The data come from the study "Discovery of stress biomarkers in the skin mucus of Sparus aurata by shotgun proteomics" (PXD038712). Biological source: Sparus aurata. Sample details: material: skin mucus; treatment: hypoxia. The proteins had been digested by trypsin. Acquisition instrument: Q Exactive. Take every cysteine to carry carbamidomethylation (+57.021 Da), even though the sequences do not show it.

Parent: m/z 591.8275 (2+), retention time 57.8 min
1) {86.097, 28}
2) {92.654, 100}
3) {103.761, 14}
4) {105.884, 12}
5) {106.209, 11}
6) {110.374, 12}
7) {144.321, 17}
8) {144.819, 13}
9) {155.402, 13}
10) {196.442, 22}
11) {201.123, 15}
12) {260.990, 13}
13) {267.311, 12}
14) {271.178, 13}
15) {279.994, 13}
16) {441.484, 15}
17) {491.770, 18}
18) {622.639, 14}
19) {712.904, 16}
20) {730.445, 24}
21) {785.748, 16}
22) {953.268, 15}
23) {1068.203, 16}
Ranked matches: {"SIHDVLTLER": "60%", "something unlisted": "40%"}
Peak annotations: 730.445 is y6 | 491.770 is y8^2+ | 201.123 is b2 | 86.097 is Imm-L/I